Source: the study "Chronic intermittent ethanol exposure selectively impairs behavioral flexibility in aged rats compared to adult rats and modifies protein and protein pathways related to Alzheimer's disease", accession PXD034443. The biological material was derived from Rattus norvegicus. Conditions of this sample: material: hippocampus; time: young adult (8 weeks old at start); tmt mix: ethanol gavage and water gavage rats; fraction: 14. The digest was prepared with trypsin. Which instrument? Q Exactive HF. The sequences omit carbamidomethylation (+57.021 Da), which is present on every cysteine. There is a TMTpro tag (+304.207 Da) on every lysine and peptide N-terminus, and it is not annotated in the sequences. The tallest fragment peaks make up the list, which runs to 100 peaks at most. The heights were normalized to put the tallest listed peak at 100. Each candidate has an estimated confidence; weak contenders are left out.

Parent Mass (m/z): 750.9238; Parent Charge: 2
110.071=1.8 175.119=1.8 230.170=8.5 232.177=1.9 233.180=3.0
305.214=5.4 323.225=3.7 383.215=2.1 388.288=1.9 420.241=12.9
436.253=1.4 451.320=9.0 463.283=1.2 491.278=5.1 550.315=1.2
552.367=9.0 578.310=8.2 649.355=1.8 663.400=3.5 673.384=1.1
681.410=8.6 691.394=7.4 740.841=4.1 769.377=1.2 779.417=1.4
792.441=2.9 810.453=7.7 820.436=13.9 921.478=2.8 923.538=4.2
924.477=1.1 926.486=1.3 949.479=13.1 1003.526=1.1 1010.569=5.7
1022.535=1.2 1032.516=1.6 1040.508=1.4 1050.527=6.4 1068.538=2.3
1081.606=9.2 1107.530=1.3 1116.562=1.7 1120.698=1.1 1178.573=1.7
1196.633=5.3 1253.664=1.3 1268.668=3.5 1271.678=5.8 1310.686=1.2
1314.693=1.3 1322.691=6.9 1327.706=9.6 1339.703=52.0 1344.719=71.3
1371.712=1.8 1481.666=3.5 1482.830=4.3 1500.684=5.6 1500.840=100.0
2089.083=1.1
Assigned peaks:
- y1 +K, 451.320
- y2 +T, 552.367
- y3 +E, 681.410
- y4 +E, 810.453
- y5 +L, 923.538
- y6 +S, 1010.569
- y7 +A, 1081.606
- b1 +D, 420.241
- b2 +A, 491.278
- b3 +S, 578.310
- b4 +L, 691.394
- b5 +E, 820.436
- b6 +E, 949.479
- b7 +T, 1050.527
- y3-H2O, 663.400
- y4-H2O, 792.441
- b4-H2O, 673.384
- b7-H2O, 1032.516
- a2, 463.283
- a3, 550.315
- a6, 921.478
- a7, 1022.535
- precursor, 1500.840
- whole tag, 305.214
Potential peptides: {"DASLEETK": "firm"}
Mods: only the fixed ones
Formula: C52[13C]14H111N11[15N]4O23
Theoretical neutral mass: 1499.8328 Da
Precursor mass error: +0.1 ppm
Backbone bonds with an ion: 7 of 7
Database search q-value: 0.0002